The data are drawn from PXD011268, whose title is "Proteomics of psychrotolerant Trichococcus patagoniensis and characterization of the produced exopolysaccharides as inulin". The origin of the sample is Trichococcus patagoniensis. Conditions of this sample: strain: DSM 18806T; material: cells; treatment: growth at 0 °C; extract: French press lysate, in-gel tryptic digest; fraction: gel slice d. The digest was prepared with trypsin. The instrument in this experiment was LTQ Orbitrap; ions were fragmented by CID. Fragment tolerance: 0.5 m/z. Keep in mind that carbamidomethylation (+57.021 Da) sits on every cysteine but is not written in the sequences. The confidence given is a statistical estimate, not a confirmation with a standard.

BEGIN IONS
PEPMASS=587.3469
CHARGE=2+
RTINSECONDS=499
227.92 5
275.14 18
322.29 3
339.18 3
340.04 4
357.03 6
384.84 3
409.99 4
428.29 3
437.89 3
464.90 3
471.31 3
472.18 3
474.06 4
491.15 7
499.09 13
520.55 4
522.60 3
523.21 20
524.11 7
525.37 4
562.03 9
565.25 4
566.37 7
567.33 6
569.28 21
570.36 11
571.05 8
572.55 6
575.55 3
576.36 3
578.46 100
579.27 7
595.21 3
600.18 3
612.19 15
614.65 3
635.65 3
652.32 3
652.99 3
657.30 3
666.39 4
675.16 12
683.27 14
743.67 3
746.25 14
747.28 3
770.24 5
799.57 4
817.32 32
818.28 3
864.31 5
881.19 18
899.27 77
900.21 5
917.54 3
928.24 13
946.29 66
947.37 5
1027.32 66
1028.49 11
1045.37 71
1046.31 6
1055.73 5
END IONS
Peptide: KVEAALASEKK
P(correct): 0.99
Modifications: none | Formula: C51H92N14O17 | Calculated monoisotopic mass: 1172.6765 Da | Error: +2.3 ppm | Share of listed intensity explained: 80% | Backbone bonds with an ion: 10 of 10 | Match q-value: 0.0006 | Species: Trichococcus patagoniensis
Marked peaks: b2 = 227.92, y2 = 275.14, b3-NH3 = 340.04, b3 = 357.03, b4-H2O = 409.99, y4 = 491.15, b5 = 499.09, y10++ = 523.21, y5 = 562.03, prec-H2O++ = 578.46, b6-NH3 = 595.21, b6 = 612.19, y6-H2O = 657.30, y6 = 675.16, b7 = 683.27, y7 = 746.25, y7 iso1 = 747.28, b8 = 770.24, y8 = 817.32, y8 iso1 = 818.28, b9-H2O = 881.19, b9 = 899.27, b9 iso1 = 900.21, y9-H2O = 928.24, y9 = 946.29, y9 iso1 = 947.37, b10 = 1027.32, b10 iso1 = 1028.49, y10 = 1045.37, y10 iso1 = 1046.31